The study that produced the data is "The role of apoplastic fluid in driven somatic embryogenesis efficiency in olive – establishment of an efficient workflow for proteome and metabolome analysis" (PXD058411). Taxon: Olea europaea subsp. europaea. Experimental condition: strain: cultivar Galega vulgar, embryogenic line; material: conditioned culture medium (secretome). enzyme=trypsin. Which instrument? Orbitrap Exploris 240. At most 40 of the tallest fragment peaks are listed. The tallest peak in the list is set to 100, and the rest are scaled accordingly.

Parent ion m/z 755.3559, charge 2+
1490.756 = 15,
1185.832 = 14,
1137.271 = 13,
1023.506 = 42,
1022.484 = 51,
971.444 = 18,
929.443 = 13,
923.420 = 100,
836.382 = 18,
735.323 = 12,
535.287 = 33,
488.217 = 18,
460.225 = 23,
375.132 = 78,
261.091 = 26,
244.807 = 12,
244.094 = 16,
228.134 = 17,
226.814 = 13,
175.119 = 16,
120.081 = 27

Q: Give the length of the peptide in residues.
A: 13 residues long.

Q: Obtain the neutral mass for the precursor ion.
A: The neutral mass is 1508.697 Da, from (m/z − 1.00728) × 2.

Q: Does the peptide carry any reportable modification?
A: None to report.

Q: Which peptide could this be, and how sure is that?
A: MENLVSWDSVSSR, probability 99%

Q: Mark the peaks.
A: {"175.12": "y1", "228.13": "NL internal", "244.09": "EN internal", "261.09": "b2", "375.13": "b3", "460.23": "a4", "488.22": "b4", "535.29": "y5", "836.38": "y7", "923.42": "y8", "1022.48": "y9"}

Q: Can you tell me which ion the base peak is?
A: mz=923.420; ion=y8; description=the last 8 residues (SWDSVSSR), charge 1+

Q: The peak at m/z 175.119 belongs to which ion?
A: The signal at m/z 175.119 is annotated y1: the last residue (R), charge 1+.